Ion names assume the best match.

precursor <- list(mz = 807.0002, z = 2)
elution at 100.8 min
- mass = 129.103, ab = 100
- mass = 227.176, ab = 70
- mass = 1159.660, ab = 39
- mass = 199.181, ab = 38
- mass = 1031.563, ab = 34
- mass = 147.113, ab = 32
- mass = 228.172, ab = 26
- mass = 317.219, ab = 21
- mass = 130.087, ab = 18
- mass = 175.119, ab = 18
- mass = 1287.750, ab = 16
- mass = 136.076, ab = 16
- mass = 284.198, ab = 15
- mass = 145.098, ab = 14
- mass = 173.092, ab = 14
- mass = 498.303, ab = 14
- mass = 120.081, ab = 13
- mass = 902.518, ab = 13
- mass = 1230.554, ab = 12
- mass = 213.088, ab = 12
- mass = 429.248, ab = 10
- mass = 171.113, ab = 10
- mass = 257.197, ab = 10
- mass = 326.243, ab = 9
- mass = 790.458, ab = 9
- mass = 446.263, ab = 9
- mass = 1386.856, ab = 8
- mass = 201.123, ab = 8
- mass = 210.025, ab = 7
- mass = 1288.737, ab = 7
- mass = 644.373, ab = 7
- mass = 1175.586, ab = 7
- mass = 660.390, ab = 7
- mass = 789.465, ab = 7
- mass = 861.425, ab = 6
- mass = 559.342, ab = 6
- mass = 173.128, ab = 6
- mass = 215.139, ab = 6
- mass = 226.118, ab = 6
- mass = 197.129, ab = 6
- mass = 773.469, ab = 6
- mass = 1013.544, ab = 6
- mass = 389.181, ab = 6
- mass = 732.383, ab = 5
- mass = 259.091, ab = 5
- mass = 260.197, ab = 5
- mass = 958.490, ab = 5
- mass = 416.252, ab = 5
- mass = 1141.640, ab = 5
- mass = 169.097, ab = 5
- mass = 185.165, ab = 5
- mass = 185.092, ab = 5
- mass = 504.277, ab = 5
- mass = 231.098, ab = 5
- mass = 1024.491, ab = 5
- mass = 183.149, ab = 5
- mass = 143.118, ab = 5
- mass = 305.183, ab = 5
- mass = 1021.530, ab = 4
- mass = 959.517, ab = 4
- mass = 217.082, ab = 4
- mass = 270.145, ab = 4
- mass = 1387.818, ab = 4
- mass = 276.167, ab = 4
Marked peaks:
* 129.103 = y1-H2O
* 130.087 = y1-NH3
* 143.118 = GI-CO internal
* 147.113 = y1
* 171.113 = GI internal
* 197.129 = LT-H2O internal
* 199.181 = a2
* 215.139 = LT internal
* 227.176 = b2
* 228.172 = VK internal
* 231.098 = EE-CO internal
* 257.197 = KK internal
* 259.091 = EE internal
* 260.197 = y2
* 317.219 = y3
* 326.243 = b3
* 446.263 = y4
* 559.342 = y5
* 644.373 = y11++
* 660.390 = y6
* 773.469 = y7
* 902.518 = y8
* 1013.544 = y9-H2O
* 1031.563 = y9
* 1141.640 = y10-H2O
* 1159.660 = y10
* 1287.750 = y11
Candidate peptides:
1. ILVKKEELTLEGIK (confident, 99%)
Modifications: none
Chemical formula: C74H133N17O22
Precursor error: +2.9 ppm
Backbone bonds with an ion: 12 of 13
Protein's organism: Homo sapiens

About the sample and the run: Derived from Homo sapiens. Experimental condition: material: cell line; strain: OVCAR5. Digestion enzyme: trypsin. Frag. method: HCD.